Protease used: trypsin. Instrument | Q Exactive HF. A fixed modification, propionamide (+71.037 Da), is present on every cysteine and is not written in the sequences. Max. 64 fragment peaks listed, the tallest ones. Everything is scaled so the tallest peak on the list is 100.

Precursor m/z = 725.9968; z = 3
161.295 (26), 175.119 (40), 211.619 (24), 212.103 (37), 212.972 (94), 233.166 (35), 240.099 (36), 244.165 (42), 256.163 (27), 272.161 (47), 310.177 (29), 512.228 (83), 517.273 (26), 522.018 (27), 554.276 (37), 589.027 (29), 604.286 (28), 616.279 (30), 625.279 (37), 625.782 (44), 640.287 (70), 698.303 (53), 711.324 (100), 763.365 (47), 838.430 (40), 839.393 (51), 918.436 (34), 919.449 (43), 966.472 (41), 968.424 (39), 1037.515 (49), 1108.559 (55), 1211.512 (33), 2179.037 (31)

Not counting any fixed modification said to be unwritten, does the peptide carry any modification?
None to report.

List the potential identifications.
FIQQTYPSGGEEQAQYCR
ID confidence: 0.99

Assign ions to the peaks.
175.119 (y1), 512.228 (y3), 640.287 (y4), 711.324 (y5), 968.424 (y7), 1211.512 (y10), 698.303 (y12²⁺), 517.273 (b4), 233.166 (a2)